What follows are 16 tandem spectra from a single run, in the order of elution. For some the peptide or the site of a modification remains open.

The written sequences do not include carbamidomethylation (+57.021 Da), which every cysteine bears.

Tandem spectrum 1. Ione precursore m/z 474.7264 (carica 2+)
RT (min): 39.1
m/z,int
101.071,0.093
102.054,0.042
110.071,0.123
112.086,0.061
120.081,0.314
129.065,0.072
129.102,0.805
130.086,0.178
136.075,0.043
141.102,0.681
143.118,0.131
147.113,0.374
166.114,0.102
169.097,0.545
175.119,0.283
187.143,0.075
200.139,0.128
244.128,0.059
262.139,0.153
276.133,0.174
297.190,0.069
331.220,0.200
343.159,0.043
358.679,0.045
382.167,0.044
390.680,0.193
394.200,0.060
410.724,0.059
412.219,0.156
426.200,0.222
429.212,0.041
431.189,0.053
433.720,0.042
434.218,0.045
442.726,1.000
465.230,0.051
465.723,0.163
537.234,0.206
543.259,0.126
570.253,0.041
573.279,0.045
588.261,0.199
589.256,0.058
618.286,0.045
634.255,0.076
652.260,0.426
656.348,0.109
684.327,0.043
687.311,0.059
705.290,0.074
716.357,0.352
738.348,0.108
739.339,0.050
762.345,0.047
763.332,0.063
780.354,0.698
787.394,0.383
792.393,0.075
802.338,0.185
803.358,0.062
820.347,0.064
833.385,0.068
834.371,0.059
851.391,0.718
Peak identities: y1 +K = 147.113; y2 +D = 262.139; y4 +M(+15.99)Q = 537.234; y5 +D = 652.260; y6 +K = 780.354; y6++ = 390.680; y7 +A = 851.391; y7++ = 426.200; b2 +PA = 169.097; b3 +K = 297.190; b4 +D = 412.219; b6 +M(+15.99)Q = 687.311; b7 +D = 802.338; y1-H2O = 129.102; y1-NH3 = 130.086; y2-H2O = 244.128; y5-CH4SO = 588.261; y5-H2O = 634.255; y6-CH4SO = 716.357; y6-H2O = 762.345; y6-NH3 = 763.332; y6-CH4SO++ = 358.679; y6-NH3++ = 382.167; y7-CH4SO = 787.394; y7-H2O = 833.385; y7-NH3 = 834.371; y7-CH4SO++ = 394.200; a2 = 141.102; prec-CH4SO++ = 442.726; prec-H2O++ = 465.723; int(AK) = 200.139; immonium Q = 101.071
Leading candidate: PAKDM(+15.99)QDK (prob. 99%)
Error: +0.0 ppm
Backbone bonds with an ion: 6 of 7
Termini: one end was not made by the enzyme

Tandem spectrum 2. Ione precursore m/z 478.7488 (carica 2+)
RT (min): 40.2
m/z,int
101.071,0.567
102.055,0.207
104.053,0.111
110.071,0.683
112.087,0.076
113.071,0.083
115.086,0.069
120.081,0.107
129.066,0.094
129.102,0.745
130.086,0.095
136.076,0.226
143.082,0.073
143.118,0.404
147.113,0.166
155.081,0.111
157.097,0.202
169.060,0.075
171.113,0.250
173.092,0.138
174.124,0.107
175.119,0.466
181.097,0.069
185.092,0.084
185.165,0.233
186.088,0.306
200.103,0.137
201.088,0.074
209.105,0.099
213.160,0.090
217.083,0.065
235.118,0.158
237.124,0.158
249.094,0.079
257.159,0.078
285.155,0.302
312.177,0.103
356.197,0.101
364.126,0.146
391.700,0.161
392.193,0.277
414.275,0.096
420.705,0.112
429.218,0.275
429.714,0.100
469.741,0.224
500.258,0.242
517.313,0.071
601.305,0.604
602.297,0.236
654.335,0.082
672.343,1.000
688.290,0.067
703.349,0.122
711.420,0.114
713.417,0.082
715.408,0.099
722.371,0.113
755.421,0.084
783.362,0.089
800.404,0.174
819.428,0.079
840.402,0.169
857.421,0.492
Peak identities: y1 +R = 175.119; y2 +H = 312.177; y4 +ST = 500.258; y5 +T = 601.305; y6 +A = 672.343; y7 +Q = 800.404; y8 +G = 857.421; y8++ = 429.218; b2 +VG = 157.097; b3 +Q = 285.155; b4 +A = 356.197; y6-H2O = 654.335; y7-NH3++ = 392.193; y8-NH3 = 840.402; y8-NH3++ = 420.705; a2 = 129.102; a3 = 257.159; prec-H2O++ = 469.741; int(AT-H2O) = 155.081; int(AT) = 173.092; int(GQ) = 186.088; int(QA) = 200.103; immonium Q = 101.071; immonium H = 110.071; immonium R-NH3 = 112.087
Leading candidate: VGQATSTHR (prob. 99%)
Error: -0.5 ppm
Backbone bonds with an ion: 7 of 8
Termini: one end was not made by the enzyme

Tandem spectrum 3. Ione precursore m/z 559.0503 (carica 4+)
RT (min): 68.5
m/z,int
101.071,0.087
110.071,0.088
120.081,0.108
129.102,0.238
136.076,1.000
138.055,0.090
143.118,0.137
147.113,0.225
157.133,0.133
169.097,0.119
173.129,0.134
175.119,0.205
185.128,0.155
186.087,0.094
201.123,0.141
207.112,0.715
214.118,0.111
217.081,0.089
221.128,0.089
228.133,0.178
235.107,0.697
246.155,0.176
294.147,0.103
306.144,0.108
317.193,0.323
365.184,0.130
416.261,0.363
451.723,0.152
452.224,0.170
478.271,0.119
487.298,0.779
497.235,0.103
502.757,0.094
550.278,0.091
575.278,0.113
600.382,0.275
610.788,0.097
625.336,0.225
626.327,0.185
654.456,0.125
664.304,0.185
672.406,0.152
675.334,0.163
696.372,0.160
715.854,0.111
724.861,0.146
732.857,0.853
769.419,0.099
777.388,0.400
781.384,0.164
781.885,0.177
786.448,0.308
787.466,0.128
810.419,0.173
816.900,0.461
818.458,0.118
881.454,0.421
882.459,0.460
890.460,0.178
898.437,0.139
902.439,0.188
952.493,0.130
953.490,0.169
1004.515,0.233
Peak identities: y1 +R = 175.119; y2 +A = 246.155; y3 +A = 317.193; y4 +V = 416.261; y5 +A = 487.298; y6 +I = 600.382; b13++ = 732.857; b14++ +P = 781.384; b15++ +A = 816.900; b8-H2O++ = 452.224; immonium H = 110.071; b14++ 13C = 781.885
Leading candidate: AALEENRHEVTVDPAIAVAAR picked at isotope +1 (prob. 98%)
Backbone bonds with an ion: 8 of 20

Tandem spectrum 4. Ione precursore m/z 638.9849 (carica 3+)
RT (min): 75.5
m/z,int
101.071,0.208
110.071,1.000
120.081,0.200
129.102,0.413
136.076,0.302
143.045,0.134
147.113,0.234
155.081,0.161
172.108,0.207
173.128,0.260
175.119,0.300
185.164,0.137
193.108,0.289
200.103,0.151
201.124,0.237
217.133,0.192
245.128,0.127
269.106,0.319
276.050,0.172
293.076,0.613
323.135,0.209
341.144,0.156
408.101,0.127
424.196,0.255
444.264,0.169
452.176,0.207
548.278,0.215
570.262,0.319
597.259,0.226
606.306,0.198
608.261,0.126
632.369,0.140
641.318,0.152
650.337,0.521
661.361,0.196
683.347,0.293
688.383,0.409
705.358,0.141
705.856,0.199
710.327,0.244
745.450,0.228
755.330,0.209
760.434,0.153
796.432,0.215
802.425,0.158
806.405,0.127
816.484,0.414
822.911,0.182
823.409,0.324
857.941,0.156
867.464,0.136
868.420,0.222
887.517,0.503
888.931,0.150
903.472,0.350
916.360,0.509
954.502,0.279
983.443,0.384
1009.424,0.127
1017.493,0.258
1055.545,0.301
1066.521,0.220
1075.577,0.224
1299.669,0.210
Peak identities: y1 +R = 175.119; y4 +HEE = 570.262; y5 +L = 683.347; y6 +L = 796.432; y7 +A = 867.464; y8 +S = 954.502; y9 +T = 1055.545; y11 +PF = 1299.669; y11++ = 650.337; b2 +QA = 200.103; y12-H2O++ = 705.358; y12-NH3++ = 705.856; b4-NH3 = 341.144; b6-H2O = 597.259; a1 = 101.071; a2 = 172.108; immonium H = 110.071; immonium F = 120.081
Leading candidate: QAGTEQPFTSALLHEER picked at isotope +1 (prob. 99%)
Backbone bonds with an ion: 9 of 16
Protein: peptide-methionine (R)-S-oxide reductase (msrB2, Q1MBC9)
Position in protein: 55-71
Species: Rhizobium johnstonii

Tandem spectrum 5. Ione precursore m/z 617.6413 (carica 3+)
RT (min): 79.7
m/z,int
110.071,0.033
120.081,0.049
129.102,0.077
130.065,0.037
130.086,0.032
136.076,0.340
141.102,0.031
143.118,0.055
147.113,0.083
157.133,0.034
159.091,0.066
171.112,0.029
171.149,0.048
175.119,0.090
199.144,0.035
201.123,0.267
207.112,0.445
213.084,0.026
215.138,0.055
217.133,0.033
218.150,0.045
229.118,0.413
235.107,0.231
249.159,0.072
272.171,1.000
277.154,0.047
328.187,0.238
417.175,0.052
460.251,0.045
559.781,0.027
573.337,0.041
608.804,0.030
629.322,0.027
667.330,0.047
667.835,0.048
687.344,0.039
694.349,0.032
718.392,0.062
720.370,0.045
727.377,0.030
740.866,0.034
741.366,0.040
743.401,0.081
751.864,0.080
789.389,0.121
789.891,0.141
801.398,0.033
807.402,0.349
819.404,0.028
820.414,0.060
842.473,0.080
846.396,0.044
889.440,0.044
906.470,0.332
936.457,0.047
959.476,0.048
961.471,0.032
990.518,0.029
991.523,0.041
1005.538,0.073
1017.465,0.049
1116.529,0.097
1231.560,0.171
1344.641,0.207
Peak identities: y1 +R = 175.119; y2 +P = 272.171; y5 +ELD = 629.322; y7 +PY = 889.440; y11++ = 694.349; y12++ +D = 751.864; b2 +AY = 235.107; b8 = 961.471; a2 = 207.112; int(LDV) = 328.187; immonium Y = 136.076
Leading candidate: AYLDVNREPYELDPR picked at isotope +1 (prob. 99%)
Backbone bonds with an ion: 7 of 14

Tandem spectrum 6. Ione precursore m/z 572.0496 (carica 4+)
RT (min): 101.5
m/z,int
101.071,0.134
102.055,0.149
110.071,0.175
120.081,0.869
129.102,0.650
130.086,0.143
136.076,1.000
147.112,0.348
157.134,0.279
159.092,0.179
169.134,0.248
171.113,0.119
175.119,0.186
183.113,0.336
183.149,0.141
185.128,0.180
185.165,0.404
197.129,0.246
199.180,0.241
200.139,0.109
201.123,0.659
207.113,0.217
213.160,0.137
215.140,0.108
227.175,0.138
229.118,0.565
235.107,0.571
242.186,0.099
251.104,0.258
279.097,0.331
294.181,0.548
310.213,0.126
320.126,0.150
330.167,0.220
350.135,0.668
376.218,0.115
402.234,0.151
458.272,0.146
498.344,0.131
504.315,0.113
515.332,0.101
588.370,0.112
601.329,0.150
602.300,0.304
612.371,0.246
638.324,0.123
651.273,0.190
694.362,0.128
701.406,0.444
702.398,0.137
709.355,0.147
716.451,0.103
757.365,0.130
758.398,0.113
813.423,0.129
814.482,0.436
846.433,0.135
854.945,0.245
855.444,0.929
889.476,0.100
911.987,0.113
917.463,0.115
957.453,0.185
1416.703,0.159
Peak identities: y1 +K = 147.112; y2 +F = 294.181; y5 +TQN(+0.98) = 638.324; y14++ = 855.444; y15++ +I = 911.987; b2 +LD = 229.118; y1-H2O = 129.102; y1-NH3 = 130.086; y14-H2O++ = 846.433; b12-NH3++ = 694.362; a2 = 201.123; int(IPV) = 310.213; int(DYA) = 350.135; immonium Q = 101.071; immonium E = 102.055; immonium F = 120.081; immonium Y = 136.076
Leading candidate: LDYAIPVLKEDFDKTQN(+0.98)FK (prob. 80%)

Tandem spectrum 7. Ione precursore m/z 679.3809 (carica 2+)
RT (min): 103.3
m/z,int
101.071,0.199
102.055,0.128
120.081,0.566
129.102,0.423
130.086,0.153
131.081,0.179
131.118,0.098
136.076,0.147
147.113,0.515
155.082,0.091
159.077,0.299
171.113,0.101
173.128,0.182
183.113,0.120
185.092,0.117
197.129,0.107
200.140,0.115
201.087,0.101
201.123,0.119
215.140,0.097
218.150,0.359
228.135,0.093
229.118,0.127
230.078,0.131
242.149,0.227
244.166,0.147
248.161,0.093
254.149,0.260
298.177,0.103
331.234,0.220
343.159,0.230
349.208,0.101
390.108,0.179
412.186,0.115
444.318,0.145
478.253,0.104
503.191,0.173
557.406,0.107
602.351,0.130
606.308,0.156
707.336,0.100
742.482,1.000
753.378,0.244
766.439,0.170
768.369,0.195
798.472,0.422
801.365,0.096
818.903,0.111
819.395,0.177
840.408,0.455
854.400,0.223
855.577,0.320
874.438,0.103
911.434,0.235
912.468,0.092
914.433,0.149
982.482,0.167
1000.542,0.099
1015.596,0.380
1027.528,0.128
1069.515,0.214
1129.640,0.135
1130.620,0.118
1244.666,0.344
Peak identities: y1 +K = 147.113; y2 +A = 218.150; y3 +L = 331.234; y4 +L = 444.318; y5 +I = 557.406; y7 +GQ = 742.482; y9 +CI = 1015.596; y10 +N = 1129.640; y11 +N(+0.98) = 1244.666; b2 +IN(+0.98) = 229.118; b3 +N = 343.159; b4 +C = 503.191; b8 = 914.433; b9 +L = 1027.528; y1-H2O = 129.102; y1-NH3 = 130.086; y2-H2O = 200.140; a2 = 201.123; int(N(+0.98)NC) = 390.108; immonium Q = 101.071
Leading candidate: IN(+0.98)NCIGQILLAK (prob. 85%); INN(+0.98)CIGQILLAK (prob. 10%)
These differ only in where the modification sits.
Error: +2.7 ppm
Backbone bonds with an ion: 10 of 11

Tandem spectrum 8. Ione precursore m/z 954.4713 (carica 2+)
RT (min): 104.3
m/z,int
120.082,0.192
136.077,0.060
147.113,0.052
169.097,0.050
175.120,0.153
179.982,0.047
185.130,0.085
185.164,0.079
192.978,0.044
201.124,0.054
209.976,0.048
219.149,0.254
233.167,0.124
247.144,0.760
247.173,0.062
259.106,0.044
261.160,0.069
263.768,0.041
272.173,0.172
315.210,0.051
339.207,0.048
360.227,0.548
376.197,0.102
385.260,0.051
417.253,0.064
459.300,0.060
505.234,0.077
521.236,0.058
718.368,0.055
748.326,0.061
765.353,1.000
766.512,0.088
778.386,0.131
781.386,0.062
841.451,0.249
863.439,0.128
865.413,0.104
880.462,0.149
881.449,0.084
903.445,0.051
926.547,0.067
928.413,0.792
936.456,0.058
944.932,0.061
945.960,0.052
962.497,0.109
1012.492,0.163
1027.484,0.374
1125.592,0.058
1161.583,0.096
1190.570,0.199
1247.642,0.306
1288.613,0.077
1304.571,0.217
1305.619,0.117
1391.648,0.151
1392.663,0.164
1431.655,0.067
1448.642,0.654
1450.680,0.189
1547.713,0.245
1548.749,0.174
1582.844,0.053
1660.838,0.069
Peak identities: y1 +R = 175.120; y3 +SN = 376.197; y4 +E = 505.234; y6 +PY = 765.353; y7 +Y = 928.413; y8 +V = 1027.484; y9 +Y = 1190.570; y10 +N = 1304.571; y11 +S = 1391.648; y12 +G = 1448.642; y13 +V = 1547.713; b2 +VF = 247.144; b3 +L = 360.227; b4 +V = 459.300; b8 = 880.462; y6-NH3 = 748.326; b8-NH3 = 863.439; b9-NH3 = 962.497; a2 = 219.149; int(FL-CO) = 233.167; int(GSN) = 259.106; int(FL) = 261.160; int(FLVG) = 417.253; immonium F = 120.082; immonium Y = 136.077; y11 13C = 1392.663
Leading candidate: VFLVGSNYVYPYESNR picked at isotope +1 (prob. 99%)
Backbone bonds with an ion: 12 of 15

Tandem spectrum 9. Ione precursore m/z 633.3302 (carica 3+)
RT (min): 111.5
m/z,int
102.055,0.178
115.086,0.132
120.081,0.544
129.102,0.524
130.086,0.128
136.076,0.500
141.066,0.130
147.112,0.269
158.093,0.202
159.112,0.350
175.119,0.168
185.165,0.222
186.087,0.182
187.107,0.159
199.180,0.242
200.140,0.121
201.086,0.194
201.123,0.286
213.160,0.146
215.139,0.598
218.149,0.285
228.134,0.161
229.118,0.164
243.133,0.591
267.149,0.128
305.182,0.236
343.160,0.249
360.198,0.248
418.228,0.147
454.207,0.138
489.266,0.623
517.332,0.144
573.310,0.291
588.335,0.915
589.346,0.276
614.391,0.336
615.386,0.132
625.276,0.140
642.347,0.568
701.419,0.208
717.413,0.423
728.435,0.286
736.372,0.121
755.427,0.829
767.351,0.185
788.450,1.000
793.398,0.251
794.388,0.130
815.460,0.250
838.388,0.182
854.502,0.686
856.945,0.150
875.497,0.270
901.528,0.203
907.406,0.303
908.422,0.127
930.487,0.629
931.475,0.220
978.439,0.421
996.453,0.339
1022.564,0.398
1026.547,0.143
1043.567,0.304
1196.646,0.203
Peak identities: y1 +K = 147.112; y2 +A = 218.149; y3 +S = 305.182; y5 +VL = 517.332; y7 +EA = 717.413; y8 +A = 788.450; y9 +I = 901.528; b6 = 625.276; b8 +AA = 767.351; b9 +A = 838.388; b11 +SA = 996.453; y1-H2O = 129.102; y1-NH3 = 130.086; y2-H2O = 200.140; y2-NH3 = 201.123; b10-H2O = 907.406; b10-H2O++ = 454.207; b11-H2O = 978.439; a2 = 115.086; immonium E = 102.055
Leading candidate: AAMDHVAAASAIAEAVLSAK picked at isotope +1 (prob. 99%)
Backbone bonds with an ion: 10 of 19

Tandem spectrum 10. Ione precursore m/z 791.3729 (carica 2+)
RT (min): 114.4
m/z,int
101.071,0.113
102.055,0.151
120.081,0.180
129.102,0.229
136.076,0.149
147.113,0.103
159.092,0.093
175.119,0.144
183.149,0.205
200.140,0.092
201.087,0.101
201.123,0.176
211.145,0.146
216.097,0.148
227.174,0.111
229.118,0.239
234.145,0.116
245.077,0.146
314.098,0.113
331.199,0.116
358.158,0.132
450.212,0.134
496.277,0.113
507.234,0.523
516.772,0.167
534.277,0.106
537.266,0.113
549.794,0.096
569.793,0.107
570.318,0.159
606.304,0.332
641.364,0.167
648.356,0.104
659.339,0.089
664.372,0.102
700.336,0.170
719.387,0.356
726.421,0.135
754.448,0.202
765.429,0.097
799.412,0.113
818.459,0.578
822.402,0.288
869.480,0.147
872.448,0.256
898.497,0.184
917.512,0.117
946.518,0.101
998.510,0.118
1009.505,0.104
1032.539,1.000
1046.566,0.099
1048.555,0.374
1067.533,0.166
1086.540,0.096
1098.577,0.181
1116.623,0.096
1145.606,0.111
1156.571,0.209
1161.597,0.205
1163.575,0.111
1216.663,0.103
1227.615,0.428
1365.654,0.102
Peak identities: y1 +R = 175.119; y6 = 664.372; y7 +T = 765.429; y9 +PW = 1048.555; y10 +D = 1163.575; y12 +DS = 1365.654; b2 +NT = 216.097; b3-NH3 = 314.098; immonium F = 120.081; immonium W = 159.092
Leading candidate: NTDSDPWTALTGFR picked at isotope +1 (prob. 85%)
Backbone bonds with an ion: 6 of 13

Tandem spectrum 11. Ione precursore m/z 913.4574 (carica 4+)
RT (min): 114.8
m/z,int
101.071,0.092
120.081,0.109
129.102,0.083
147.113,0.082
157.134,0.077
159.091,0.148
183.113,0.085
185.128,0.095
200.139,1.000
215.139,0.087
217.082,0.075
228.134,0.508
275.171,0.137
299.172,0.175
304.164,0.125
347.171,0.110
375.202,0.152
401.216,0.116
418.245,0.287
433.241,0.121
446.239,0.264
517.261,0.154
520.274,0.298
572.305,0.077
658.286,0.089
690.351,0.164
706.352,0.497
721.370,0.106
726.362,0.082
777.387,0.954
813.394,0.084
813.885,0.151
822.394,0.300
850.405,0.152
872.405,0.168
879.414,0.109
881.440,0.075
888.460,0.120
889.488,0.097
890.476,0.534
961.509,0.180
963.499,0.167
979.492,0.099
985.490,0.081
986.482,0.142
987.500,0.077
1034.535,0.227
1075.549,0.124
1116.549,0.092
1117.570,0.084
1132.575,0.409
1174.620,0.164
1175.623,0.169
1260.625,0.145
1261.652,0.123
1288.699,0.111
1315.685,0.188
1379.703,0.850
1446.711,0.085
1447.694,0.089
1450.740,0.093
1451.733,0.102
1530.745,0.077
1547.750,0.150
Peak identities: y1 +K = 147.113; y3 +GA = 275.171; y5 +SA = 433.241; y6 +S = 520.274; y7 +W = 706.352; y8 +A = 777.387; y9 +I = 890.476; y10 +A = 961.509; y11 +N = 1075.549; y12 +G = 1132.575; y13 +Q = 1260.625; y15 +DA = 1446.711; y16 +T = 1547.750; y18++ +TI = 881.440; b2 +NI = 228.134; b10 = 979.492; b16++ = 822.394; y1-H2O = 129.102; b16-H2O++ = 813.394; b16-NH3++ = 813.885; a2 = 200.139; int(AI-CO) = 157.134; int(AI) = 185.128; int(IT) = 215.139; int(TD) = 217.082; int(NAI) = 299.172; immonium Q = 101.071; immonium F = 120.081; immonium W = 159.091
Leading candidate: NISSGVAHVNSTFNNTMITITDAQGNAIAWSSAGAK picked at isotope +2 (prob. 90%)
Backbone bonds with an ion: 17 of 35
Protein: Small ribosomal subunit protein uS11 (rpsK, Q1MIB8)
Position in protein: 15-50
Species: Rhizobium johnstonii

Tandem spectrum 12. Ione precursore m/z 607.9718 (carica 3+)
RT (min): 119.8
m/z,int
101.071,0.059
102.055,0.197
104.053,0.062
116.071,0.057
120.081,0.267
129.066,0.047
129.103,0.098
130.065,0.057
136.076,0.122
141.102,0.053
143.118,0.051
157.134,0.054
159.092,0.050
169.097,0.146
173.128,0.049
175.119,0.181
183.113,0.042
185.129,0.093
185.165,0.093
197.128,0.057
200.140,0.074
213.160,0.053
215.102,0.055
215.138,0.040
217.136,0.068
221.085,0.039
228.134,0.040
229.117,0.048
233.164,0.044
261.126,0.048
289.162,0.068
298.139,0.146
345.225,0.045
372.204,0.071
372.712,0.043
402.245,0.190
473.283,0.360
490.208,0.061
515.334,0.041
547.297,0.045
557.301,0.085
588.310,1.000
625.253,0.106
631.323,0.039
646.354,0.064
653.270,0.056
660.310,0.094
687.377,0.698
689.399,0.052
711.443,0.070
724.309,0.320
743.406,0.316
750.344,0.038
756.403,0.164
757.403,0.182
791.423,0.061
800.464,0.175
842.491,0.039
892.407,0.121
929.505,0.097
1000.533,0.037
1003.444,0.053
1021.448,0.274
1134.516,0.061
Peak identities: y1 +R = 175.119; y2 +N = 289.162; y3 +L = 402.245; y4 +A = 473.283; y5 +D = 588.310; y6 +V = 687.377; y7 +I = 800.464; y8 +E = 929.505; y9 +A = 1000.533; b4 = 490.208; b5 +Y = 653.270; b6 +A = 724.309; b8 +PA = 892.407; b9 +E = 1021.448; b10 +I = 1134.516; b6-CH4SO = 660.310; b9-H2O = 1003.444; a2 = 129.103; int(AP-CO) = 141.102; int(AL-CO) = 157.134; int(AP) = 169.097; int(AL) = 185.129; int(IV-CO) = 185.165; int(LN-CO) = 200.140; int(IV) = 213.160; int(VD) = 215.102; int(LN) = 228.134; int(PAE) = 298.139; immonium E = 102.055; immonium M = 104.053; immonium Y = 136.076; immonium W = 159.092
Leading candidate: VGWM(+15.99)YAPAEIVDALNR picked at isotope +1 (prob. 99%)
Backbone bonds with an ion: 12 of 15

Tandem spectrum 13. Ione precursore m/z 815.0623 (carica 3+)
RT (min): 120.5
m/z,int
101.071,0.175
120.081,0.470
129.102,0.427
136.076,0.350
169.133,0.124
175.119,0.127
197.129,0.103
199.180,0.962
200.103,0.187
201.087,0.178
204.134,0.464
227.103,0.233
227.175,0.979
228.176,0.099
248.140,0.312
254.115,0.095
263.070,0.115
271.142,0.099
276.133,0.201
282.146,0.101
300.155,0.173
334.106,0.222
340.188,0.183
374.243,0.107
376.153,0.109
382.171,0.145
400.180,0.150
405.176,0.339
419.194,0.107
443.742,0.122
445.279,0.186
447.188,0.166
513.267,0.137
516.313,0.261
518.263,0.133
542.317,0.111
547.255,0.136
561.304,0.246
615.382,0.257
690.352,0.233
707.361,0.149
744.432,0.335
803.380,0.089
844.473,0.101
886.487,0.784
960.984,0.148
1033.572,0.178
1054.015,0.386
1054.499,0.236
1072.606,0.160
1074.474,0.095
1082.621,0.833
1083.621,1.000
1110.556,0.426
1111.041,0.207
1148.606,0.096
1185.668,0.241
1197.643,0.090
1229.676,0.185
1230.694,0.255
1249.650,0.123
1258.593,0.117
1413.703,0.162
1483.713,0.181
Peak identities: y1 +R = 175.119; y7 = 690.352; y9++ +PV = 443.742; b4 = 419.194; b3-H2O = 254.115; a2 = 129.102; immonium Q = 101.071; immonium F = 120.081; immonium Y = 136.076
Leading candidate: GVN(+0.98)FFDTAELYPTTPVSAATQGR (prob. 35%)

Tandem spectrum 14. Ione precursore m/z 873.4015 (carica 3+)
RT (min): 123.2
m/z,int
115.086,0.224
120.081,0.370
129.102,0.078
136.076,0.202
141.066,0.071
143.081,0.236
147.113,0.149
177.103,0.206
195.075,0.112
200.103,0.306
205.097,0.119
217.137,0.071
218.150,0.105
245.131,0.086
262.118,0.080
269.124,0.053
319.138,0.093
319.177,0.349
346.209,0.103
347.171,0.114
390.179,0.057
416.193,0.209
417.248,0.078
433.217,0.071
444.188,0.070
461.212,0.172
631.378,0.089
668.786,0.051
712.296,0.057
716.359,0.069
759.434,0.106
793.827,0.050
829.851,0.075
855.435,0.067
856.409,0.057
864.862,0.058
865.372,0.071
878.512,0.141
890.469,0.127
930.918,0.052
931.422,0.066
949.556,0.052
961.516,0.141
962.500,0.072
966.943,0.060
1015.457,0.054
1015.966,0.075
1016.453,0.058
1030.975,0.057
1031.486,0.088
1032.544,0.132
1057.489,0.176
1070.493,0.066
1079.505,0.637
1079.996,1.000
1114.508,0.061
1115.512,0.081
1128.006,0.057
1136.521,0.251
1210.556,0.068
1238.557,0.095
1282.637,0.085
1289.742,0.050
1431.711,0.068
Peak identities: y1 +K = 147.113; y2 +A = 218.150; y4 +GA = 346.209; y5 +A = 417.248; y7 +TI = 631.378; y8 +Q = 759.434; y9 +M = 890.469; y10 +A = 961.516; y11 +A = 1032.544; y13 +SY = 1282.637; y19++ = 1030.975; y20++ +P = 1079.505; y21++ +N = 1136.521; y23++ +GF = 1238.557; b2 +AA = 143.081; b3 +G = 200.103; b4 +F = 347.171; b5 +N = 461.212; y1-H2O = 129.102; y20-H2O++ = 1070.493; y21-NH3++ = 1128.006; b5-NH3 = 444.188; a2 = 115.086; a4 = 319.177; a5 = 433.217; int(GF-CO) = 177.103; int(GF) = 205.097; int(FN) = 262.118; int(GFN) = 319.138; int(AGFN) = 390.179; int(GFNP) = 416.193; immonium F = 120.081; immonium Y = 136.076
Leading candidate: AAGFNPEAYTLYSYAAMQTIAGAAK + a calcium ion in place of two protons (+37.947 Da) (site open) (prob. 90%)

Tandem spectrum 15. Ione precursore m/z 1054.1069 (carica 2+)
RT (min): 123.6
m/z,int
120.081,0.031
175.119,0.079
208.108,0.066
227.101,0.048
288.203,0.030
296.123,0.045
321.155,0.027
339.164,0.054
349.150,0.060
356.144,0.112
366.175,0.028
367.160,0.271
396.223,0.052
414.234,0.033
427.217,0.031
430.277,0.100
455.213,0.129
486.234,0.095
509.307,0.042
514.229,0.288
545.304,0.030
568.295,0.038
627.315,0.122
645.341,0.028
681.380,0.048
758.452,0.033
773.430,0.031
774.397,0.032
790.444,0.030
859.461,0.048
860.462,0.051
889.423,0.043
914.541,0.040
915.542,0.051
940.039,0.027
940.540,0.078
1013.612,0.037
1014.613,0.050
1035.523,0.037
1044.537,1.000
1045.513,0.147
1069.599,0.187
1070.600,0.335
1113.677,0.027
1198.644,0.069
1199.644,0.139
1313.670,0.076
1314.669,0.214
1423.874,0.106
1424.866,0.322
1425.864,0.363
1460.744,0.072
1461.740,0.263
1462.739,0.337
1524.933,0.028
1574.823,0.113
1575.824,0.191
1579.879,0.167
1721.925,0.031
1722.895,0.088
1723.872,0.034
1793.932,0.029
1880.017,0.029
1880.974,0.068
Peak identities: y1 +R = 175.119; y2 +I = 288.203; y14 = 1579.879; y14++ = 790.444; b5 = 414.234; b5-H2O = 396.223; b6-H2O = 509.307
Leading candidate: GAATLLPLNDQLGIVDLNIR picked at isotope +1 (prob. 50%); TPRLTNTVLRMPPVTAALR (prob. 15%)
More than one peptide fits the precursor and some of the fragments.

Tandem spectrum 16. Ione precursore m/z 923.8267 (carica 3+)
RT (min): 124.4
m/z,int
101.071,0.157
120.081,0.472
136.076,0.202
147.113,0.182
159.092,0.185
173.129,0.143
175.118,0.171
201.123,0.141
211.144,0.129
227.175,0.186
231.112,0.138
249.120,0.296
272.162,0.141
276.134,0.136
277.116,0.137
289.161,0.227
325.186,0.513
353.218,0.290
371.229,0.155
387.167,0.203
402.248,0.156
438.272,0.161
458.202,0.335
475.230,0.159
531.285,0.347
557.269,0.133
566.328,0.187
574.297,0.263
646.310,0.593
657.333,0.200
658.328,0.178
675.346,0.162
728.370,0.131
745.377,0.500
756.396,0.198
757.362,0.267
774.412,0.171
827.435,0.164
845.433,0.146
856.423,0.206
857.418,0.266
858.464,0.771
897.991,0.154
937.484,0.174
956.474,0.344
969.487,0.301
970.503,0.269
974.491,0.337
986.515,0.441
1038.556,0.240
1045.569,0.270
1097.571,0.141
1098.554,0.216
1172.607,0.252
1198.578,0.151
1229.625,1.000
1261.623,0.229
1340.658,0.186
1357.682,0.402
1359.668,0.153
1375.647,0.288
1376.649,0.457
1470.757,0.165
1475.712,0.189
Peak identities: y1 +R = 175.118; y2 +N = 289.161; y3 +L = 402.248; y4 +E = 531.285; y5 +D = 646.310; y6 +V = 745.377; y7 +L = 858.464; y8 +Q = 986.515; y9 +W = 1172.607; y10 +G = 1229.625; y11 +Q = 1357.682; y12 +L = 1470.757; b2 +QF = 276.134; b4 +QA = 475.230; b5 +V = 574.297; b6 +T = 675.346; b7 +V = 774.412; b9 +AE = 974.491; y8-NH3 = 969.487; y11-NH3 = 1340.658; y18-H2O++ = 1038.556; b3-NH3 = 387.167; b4-NH3 = 458.202; b5-NH3 = 557.269; b6-H2O = 657.333; b7-H2O = 756.396; b8-H2O = 827.435; b9-H2O = 956.474; a1 = 101.071; int(VT-CO) = 173.129; int(VT) = 201.123; int(PL) = 211.144; int(AVT) = 272.162; int(PLN) = 325.186; int(AVTV) = 371.229; int(PLNL) = 438.272; int(PLNLQ) = 566.328; immonium F = 120.081; immonium W = 159.092
Leading candidate: QFQAVTVAEPLNLQGWQLVDELNR picked at isotope +1 (prob. 90%)
Backbone bonds with an ion: 18 of 23

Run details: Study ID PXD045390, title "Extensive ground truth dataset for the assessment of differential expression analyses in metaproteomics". The sample was digested using trypsin. The mass spectrometer used was Orbitrap Exploris 480, with HCD as the fragmentation method.